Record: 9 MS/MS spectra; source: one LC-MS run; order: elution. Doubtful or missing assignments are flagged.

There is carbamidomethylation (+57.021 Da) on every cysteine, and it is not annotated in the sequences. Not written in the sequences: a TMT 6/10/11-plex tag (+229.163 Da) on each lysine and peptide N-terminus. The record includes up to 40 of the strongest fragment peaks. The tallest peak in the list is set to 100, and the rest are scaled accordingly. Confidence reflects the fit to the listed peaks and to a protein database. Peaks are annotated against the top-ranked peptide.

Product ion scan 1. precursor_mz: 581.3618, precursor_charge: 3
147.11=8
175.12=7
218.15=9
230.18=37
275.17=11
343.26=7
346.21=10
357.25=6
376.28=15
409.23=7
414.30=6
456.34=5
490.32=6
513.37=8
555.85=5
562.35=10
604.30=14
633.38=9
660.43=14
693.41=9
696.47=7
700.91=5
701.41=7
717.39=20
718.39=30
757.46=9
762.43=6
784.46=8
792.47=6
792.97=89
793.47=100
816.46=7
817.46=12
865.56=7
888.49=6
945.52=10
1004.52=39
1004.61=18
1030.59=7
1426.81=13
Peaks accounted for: 376.28 = y1, 562.35 = y3, 633.38 = y4, 762.43 = y5, 343.26 = b1, 456.34 = b2, 357.25 = b4 2+, 696.47 = b4-NH3
First choice: LLTRPAVEAGEK
Match confidence: 90%
Other candidates: -
Bonds covered: 7 of 11 | Order taken from the database: T3-R4, P5-V7, G10-E11

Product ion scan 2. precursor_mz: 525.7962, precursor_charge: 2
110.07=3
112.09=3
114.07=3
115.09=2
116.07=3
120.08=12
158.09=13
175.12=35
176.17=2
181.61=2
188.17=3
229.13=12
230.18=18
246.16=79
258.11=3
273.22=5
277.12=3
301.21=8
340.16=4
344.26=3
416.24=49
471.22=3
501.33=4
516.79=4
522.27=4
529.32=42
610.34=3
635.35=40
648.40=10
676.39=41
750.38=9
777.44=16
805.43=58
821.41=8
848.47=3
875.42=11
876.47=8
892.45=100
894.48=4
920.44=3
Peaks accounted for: 175.12 = y1, 246.16 = y2, 522.27 = y4, 635.35 = y5, 750.38 = y6, 416.24 = b2, 529.32 = b3, 676.39 = b4, 805.43 = b5, 876.47 = b6, 158.09 = y1-NH3, 229.13 = y2-NH3, 501.33 = a3, 648.40 = a4, 777.44 = a5, 848.47 = a6, 516.79 = precursor-H2O 2+, 277.12 = internal FE, 112.09 = imm. R-NH3, 120.08 = imm. F
First choice: ADLFEAR
Match confidence: 99%
Other candidates: -
Bonds covered: 6 of 6 | Order taken from the database: none

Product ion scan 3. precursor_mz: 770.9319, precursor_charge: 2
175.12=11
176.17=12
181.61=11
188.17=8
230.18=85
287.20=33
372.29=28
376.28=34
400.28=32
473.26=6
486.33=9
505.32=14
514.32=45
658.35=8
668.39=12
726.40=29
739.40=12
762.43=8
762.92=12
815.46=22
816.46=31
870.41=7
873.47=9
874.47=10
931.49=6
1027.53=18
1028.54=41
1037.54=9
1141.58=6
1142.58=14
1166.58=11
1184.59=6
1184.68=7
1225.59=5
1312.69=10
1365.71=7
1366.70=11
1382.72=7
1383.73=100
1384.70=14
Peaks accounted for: 376.28 = y1, 505.32 = y2, 668.39 = y3, 815.46 = y4, 1027.53 = y6, 1141.58 = y7, 287.20 = b1, 400.28 = b2, 514.32 = b3, 726.40 = b5, 873.47 = b6, 372.29 = a2, 486.33 = a3, 762.43 = precursor-NH3 2+
First choice: GINPDFYEK
Match confidence: 99%
Other candidates: -
Bonds covered: 7 of 8 | Order taken from the database: P4-D5

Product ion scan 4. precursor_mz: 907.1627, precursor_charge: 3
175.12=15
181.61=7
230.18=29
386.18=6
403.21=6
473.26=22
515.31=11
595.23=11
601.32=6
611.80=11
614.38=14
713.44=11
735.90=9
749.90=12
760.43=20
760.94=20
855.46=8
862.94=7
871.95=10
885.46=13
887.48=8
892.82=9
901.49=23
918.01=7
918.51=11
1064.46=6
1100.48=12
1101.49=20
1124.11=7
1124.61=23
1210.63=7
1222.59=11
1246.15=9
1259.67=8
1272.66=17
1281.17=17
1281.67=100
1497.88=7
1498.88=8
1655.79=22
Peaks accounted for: 175.12 = y1, 403.21 = y3, 885.46 = y8, 1497.88 = y12, 1124.11 = y19 2+, 473.26 = b3, 601.32 = b4, 1222.59 = b10, 918.01 = b14 2+, 386.18 = y3-NH3, 887.48 = y15-NH3 2+, 901.49 = precursor-NH3 3+, 918.51 = b14 2+ 13C, 1498.88 = y12 13C
First choice: AGDQIQSGVDAAIKPGNTLPMR and a sodium ion in place of a proton (+21.982 Da), position not fixed by the fragments
Match confidence: 40%
Other candidates: -

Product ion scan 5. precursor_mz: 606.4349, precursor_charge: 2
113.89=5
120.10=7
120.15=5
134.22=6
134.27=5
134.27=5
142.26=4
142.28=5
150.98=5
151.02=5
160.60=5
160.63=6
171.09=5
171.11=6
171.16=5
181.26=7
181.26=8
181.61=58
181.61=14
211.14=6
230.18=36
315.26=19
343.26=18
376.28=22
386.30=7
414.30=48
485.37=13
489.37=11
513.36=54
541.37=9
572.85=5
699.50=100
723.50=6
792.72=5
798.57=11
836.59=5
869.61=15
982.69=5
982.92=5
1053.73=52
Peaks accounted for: 376.28 = y1, 489.37 = y2, 699.50 = y4, 798.57 = y5, 869.61 = y6, 343.26 = b1, 414.30 = b2, 513.36 = b3, 723.50 = b5, 836.59 = b6, 315.26 = a1, 386.30 = a2, 485.37 = a3, 171.11 = internal AV
First choice: LAVPLIK
Match confidence: 95%
Other candidates: -
Bonds covered: 5 of 6 | Order taken from the database: P4-L5

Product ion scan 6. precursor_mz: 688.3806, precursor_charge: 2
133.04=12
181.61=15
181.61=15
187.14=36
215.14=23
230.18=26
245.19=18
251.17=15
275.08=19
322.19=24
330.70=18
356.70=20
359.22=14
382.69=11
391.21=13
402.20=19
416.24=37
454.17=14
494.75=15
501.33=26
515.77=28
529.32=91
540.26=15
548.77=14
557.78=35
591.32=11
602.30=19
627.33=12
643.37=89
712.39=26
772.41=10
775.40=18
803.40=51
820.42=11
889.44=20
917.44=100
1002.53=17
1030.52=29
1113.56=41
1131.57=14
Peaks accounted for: 245.19 = y2, 359.22 = b1, 416.24 = b2, 529.32 = b3, 643.37 = b4, 803.40 = b5, 917.44 = b6, 1030.52 = b7, 1131.57 = b8, 1113.56 = b8-H2O, 501.33 = a3, 775.40 = a5, 889.44 = a6, 1002.53 = a7, 187.14 = internal LT-CO, 215.14 = internal LT, 275.08 = internal NC, 133.04 = imm. C(cam)
First choice: EGINCNLTLL
Match confidence: 99%
Other candidates: -
Bonds covered: 8 of 9 | Order taken from the database: none

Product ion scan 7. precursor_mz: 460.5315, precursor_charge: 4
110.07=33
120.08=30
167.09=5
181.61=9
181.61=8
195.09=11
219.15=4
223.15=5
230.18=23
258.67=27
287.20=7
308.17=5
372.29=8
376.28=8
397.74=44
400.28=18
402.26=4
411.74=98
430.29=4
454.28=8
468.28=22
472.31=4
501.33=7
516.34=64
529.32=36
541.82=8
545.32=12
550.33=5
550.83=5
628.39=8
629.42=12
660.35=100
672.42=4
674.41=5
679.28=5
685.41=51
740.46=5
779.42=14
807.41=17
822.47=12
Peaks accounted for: 376.28 = y1, 516.34 = y3, 258.67 = y3 2+, 629.42 = y4, 287.20 = b1, 400.28 = b2, 529.32 = b3, 628.39 = b4, 685.41 = b5, 822.47 = b6, 411.74 = b6 2+, 468.28 = b7 2+, 541.82 = b8 2+, 740.46 = y5-NH3, 372.29 = a2, 501.33 = a3, 110.07 = imm. H, 120.08 = imm. F
First choice: GIEVGHIFQLGT(-18.01)K
Match confidence: 90%
Other candidates: -
Bonds covered: 11 of 12 | Order taken from the database: G11-T12

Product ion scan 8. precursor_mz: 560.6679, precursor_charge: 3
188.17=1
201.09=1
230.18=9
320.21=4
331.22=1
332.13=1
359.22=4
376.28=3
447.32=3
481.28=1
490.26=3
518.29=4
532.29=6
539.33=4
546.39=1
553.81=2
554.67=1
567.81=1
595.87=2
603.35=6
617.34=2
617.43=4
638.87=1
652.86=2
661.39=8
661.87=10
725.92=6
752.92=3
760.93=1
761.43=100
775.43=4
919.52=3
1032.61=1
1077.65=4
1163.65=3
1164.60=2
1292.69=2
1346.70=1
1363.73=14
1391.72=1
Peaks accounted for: 376.28 = y1, 447.32 = y2, 546.39 = y3, 617.43 = y4, 1077.65 = y8, 539.33 = y8 2+, 595.87 = y9 2+, 661.39 = y10 2+, 359.22 = b1, 490.26 = b2, 603.35 = b3, 331.22 = a1, 554.67 = precursor-H2O 3+
First choice: EMLPVLEAVAK and a sodium ion in place of a proton (+21.982 Da), position not fixed by the fragments
Match confidence: 90%
Other candidates: -

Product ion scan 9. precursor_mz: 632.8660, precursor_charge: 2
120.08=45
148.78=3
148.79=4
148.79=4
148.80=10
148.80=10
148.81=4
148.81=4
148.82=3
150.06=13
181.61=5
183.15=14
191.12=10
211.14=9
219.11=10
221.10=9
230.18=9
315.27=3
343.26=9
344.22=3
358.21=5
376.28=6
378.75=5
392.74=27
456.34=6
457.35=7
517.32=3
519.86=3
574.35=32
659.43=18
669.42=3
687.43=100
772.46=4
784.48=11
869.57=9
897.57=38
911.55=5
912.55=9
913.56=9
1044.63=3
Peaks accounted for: 150.06 = y1, 221.10 = y2, 343.26 = b1, 517.32 = b3, 574.35 = b4, 687.43 = b5, 784.48 = b6, 897.57 = b7, 1044.63 = b8, 669.42 = b5-H2O, 315.27 = a1, 659.43 = a5, 869.57 = a7, 183.15 = internal LP-CO, 191.12 = internal FA-CO, 211.14 = internal LP, 219.11 = internal FA, 358.21 = internal PIF, 120.08 = imm. F
First choice: ISSGLPIFAM
Match confidence: 99%
Other candidates: -
Bonds covered: 8 of 9 | Order taken from the database: none

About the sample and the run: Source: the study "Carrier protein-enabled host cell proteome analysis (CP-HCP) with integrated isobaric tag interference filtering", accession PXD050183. Organism(s): Escherichia coli. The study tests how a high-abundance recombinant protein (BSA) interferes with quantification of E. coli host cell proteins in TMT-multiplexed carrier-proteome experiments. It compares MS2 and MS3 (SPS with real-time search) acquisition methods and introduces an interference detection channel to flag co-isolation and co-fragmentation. Sample details: strain: DH5-alpha; material: cell lysate digest; medium: LB broth. Peptides were generated by digestion with trypsin. Fragmentation by HCD; spectra measured on Orbitrap Fusion.